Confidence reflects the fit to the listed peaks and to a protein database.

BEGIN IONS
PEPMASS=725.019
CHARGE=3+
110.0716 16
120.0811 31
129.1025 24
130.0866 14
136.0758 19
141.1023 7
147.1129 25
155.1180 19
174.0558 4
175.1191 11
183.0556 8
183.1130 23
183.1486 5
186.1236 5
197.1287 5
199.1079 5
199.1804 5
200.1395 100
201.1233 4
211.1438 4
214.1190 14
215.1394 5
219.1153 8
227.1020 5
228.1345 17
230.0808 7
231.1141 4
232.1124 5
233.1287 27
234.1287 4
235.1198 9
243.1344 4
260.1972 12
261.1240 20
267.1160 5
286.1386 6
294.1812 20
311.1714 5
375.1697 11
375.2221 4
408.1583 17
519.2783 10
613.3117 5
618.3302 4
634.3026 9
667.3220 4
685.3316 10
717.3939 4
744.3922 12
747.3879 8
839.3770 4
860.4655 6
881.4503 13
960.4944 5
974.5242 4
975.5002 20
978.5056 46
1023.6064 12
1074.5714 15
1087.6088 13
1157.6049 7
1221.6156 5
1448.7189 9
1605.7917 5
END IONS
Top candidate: NLPYM[+15.9949]FGNLEPHSTYVFK - very likely
PTMs: oxidation on M5
Bond coverage: 8 of 17
Observed mass: 2172.035 Da
Fragment assignments: H immonium at 110.0716 | F immonium at 120.0811 | y1-H2O at 129.1025 | y1-NH3 at 130.0866 | Y immonium at 136.0758 | y1 at 147.1129 | internal-LP-CO at 183.1486 | y3(2+) at 197.1287 | internal-EP-CO at 199.1079 | a2 at 200.1395 | internal-LP at 211.1438 | internal-LE-CO at 215.1394 | internal-EP at 227.1020 | b2 at 228.1345 | internal-PY-CO at 233.1287 | internal-PH at 235.1198 | internal-LE at 243.1344 | internal-PY at 261.1240 | y2 at 294.1812 | internal-PYM[+15.9949] at 408.1583 | internal-PHSTYV at 685.3316 | y6 at 744.3922 | b7 at 839.3770 | y7 at 881.4503 | y8-H2O at 960.4944 | y8 at 978.5056

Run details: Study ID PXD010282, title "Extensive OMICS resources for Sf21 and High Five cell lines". The study covers Spodoptera frugiperda and Trichoplusia ni. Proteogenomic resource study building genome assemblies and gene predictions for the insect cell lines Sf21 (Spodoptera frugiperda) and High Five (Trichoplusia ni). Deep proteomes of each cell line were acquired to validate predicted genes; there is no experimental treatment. Sample conditions: strain: Sf21; material: cells; extract: tryptic peptides, high pH reversed-phase prefractionated; method: MaxQuant Andromeda peak list, HCD FTMS. Protein digestion was performed with trypsin. The software merged each recognised isotope cluster into one peak at charge 1.